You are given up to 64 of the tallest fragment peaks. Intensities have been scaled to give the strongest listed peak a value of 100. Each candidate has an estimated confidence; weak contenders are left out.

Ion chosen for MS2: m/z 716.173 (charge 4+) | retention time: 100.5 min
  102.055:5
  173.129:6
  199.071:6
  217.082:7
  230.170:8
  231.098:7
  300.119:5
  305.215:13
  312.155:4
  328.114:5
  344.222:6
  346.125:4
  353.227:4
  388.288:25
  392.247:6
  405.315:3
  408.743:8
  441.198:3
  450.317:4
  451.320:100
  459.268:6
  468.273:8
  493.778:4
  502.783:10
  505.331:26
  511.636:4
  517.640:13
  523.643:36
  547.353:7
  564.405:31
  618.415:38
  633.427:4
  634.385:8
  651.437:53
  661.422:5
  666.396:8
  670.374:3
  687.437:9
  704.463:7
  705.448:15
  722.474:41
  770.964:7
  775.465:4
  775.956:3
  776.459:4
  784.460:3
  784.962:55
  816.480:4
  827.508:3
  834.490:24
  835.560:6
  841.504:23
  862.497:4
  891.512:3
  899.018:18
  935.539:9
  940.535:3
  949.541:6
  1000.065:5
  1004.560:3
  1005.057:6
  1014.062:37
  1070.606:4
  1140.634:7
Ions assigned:
* 451.320 = y1+ +K(+304.21)
* 564.405 = y2+ +L
* 651.437 = y3+ +S
* 722.474 = y4+ +A
* 835.560 = y5+ +I
* 392.247 = b1+ +(+304.21)-S
* 505.331 = b2+ +I
* 618.415 = b3+ +I
* 705.448 = b4+ +S
* 834.490 = b5+ +E
* 935.539 = b6+ +T
* 784.962 = b9++ +SNK(+304.21)
* 841.504 = b10++ +I
* 899.018 = b11++ +D
* 949.541 = b12++ +T
* 1014.062 = b13++ +E
* 1070.606 = b14++ +I
* 633.427 = y3-H2O+
* 704.463 = y4-H2O+
* 353.227 = y4-NH3++
* 687.437 = b4-H2O+
* 816.480 = b5-H2O+
* 1004.560 = b7-H2O+
* 775.956 = b9-H2O++
* 940.535 = b12-H2O++
* 1005.057 = b13-H2O++
* 1140.634 = b16-H2O++
* 199.071 = internal SE-H2O
* 217.082 = internal SE
* 231.098 = internal ET
* 328.114 = internal DTE-H2O
* 346.125 = internal DTE
* 547.353 = internal NK(+304.21)
* 634.385 = internal SNK(+304.21)
* 661.422 = internal K(+304.21)ID
* 775.465 = internal NK(+304.21)ID
* 102.055 = Imm-E
* 305.215 = tag ion
* 776.459 = b9-H2O++ isotope
Possible peptides: {"(+304.21)-SIISETSNK(+304.21)IDTEIASLK(+304.21)": "99%"}
Modified residues: a TMTpro tag on the N-terminus, a TMTpro tag on K9 and a TMTpro tag on K18; Formula: C107[13C]21H220N24[15N]6O41; Explained intensity: 76%; Bonds covered: 15 of 17; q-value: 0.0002; Source protein: Coiled-coil domain-containing protein 90B, mitochondrial (Ccdc90b, Q8C3X2); Residues: 204-221; Taxon: Mus musculus

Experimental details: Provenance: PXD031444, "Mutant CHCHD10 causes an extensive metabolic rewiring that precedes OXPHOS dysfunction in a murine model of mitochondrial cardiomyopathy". Sample organism: Mus musculus. The digesting enzyme was trypsin. Run on Orbitrap Fusion Lumos, fragmented with HCD.